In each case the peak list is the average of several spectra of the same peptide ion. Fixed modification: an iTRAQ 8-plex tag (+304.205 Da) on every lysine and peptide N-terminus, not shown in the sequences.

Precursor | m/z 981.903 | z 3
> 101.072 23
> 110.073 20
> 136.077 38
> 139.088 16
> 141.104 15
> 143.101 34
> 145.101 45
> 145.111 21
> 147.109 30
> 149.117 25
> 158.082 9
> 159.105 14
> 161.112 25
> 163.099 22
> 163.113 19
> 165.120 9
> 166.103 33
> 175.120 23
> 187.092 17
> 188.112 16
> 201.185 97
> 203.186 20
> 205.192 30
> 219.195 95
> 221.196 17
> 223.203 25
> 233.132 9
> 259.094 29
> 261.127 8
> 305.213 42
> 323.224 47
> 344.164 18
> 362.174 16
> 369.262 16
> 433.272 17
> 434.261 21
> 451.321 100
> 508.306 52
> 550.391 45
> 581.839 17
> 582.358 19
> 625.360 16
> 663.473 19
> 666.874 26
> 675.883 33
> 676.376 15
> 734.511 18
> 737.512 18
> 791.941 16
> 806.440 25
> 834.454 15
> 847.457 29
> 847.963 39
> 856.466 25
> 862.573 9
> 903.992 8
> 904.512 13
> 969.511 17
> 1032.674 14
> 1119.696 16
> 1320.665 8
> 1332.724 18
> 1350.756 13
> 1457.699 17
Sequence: KYDFSTPYTISGIQALVK
Confidence in the match: confident
Close rivals: none in contention
Formula: C116[13C]21H219N30[15N]3O37; Matched intensity: 41%; Bond coverage: 13 of 17
Matched peaks: [(101.072, "immonium Q"), (136.077, "immonium Y"), (305.213, "cleaved tag"), (344.164, "int. TPY-H2O"), (362.174, "int. TPY"), (369.262, "b1^2+"), (451.321, "y1"), (508.306, "b3^2+"), (550.391, "y2"), (581.839, "b4^2+"), (625.360, "b5^2+"), (663.473, "y3"), (666.874, "b6-H2O^2+"), (675.883, "b6^2+"), (676.376, "b6^2+ isotope"), (734.511, "y4"), (737.512, "b1"), (847.457, "b9-H2O^2+"), (847.963, "b9-H2O^2+ isotope"), (856.466, "b9^2+"), (862.573, "y5"), (903.992, "b10-H2O^2+"), (1032.674, "y7"), (1119.696, "y8"), (1350.756, "b6")]

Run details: The sample was obtained from Escherichia coli. Ions fragmented via HCD.